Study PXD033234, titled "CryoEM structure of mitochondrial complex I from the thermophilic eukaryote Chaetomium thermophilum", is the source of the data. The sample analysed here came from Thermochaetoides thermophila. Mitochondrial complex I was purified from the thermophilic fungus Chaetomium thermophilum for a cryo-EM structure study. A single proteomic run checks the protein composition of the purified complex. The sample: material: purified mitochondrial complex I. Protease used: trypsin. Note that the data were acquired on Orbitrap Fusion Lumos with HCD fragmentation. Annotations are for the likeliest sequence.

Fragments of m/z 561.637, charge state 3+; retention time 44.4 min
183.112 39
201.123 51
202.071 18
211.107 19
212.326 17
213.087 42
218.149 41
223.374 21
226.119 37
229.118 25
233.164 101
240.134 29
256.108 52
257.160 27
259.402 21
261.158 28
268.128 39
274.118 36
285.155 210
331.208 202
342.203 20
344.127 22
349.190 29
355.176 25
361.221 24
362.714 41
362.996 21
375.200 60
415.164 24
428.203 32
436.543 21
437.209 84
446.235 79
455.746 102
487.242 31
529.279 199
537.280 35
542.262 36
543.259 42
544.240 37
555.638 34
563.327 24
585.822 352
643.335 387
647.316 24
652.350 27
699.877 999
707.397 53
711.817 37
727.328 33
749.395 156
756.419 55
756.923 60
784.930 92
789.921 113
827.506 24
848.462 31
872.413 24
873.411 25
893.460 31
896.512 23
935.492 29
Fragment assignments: {"int LD-CO": 201.12, "int PQ": 226.12, "int LD": 229.12, "int LF-CO": 233.16, "a3": 257.16, "int LF": 261.16, "b3-NH3": 268.13, "b3": 285.16, "int ILD": 342.20, "y6++": 362.71, "y8++": 455.75, "y9++": 529.28, "parent-H2O+++": 555.64, "y10++": 585.82, "y11++": 643.34, "y12++": 699.88, "y6-NH3": 707.40, "y13++": 756.42, "y13++ iso1": 756.92, "y14++": 784.93, "y8-NH3": 893.46}
Candidate: NGILDLFGEPQRAPR
Match confidence: 99%
Lower-ranked matches: none close
Chemical formula: C74H119N23O22; Calculated monoisotopic mass: 1681.8900 Da; Share of listed intensity explained: 63%; Bonds covered: 8 of 14; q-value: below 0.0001; Organism: Chaetomium thermophilum; Measured neutral mass: 1681.889 Da; Order taken from the database: G8-E9, P10-R15